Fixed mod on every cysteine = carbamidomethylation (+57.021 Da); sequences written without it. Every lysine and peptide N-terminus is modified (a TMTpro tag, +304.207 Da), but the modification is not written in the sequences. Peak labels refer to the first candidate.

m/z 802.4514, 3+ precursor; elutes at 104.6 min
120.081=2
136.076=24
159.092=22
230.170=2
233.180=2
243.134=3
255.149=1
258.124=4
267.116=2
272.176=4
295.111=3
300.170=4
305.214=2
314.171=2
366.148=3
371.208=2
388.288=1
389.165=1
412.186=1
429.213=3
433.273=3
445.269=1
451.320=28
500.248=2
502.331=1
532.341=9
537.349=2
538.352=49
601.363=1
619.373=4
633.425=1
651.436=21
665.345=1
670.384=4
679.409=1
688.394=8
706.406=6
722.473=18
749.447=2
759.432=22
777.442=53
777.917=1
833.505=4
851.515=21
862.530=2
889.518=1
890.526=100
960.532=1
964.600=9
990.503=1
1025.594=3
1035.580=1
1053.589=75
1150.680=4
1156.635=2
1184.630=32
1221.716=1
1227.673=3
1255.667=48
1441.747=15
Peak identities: 451.320: y1 +K | 538.352: y2 +S | 651.436: y3 +L | 722.473: y4 +A | 851.515: y5 +E | 964.600: y6 +L | 1150.680: y7 +W | 1221.716: y8 +A | 433.273: b2 +GA | 532.341: b3 +V | 619.373: b4 +S | 706.406: b5 +S | 777.442: b6 +A | 890.526: b7 +L | 1053.589: b8 +Y | 1184.630: b9 +M | 1255.667: b10 +A | 1441.747: b11 +W | 633.425: y3-H2O | 833.505: y5-H2O | 601.363: b4-H2O | 688.394: b5-H2O | 759.432: b6-H2O | 1035.580: b8-H2O | 749.447: a6 | 862.530: a7 | 1025.594: a8 | 1156.635: a9 | 1227.673: a10 | 243.134: LE internal | 258.124: AW internal | 267.116: YM-CO internal | 272.176: WL-CO internal | 295.111: YM internal | 300.170: WL internal | 314.171: LEA internal | 366.148: YMA internal | 371.208: AWL internal | 389.165: MAW internal | 429.213: WLE internal | 500.248: AWLE internal | 136.076: imm. Y | 159.092: imm. W | 305.214: cleaved tag
Best candidate: GAVSSALYMAWLEALSK
Confidence: very high
Could also be: none
Modified residues: only the fixed ones
Formula: C98[13C]14H179N21[15N]4O30S
Monoisotopic mass: 2404.3321 Da
Precursor mass error: +0.1 ppm
Residues whose order the peaks leave open: G1-A2

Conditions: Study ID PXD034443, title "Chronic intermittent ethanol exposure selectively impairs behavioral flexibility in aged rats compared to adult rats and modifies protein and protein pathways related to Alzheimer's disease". The material is from Rattus norvegicus. The digestion used trypsin. Acquisition instrument: Q Exactive HF.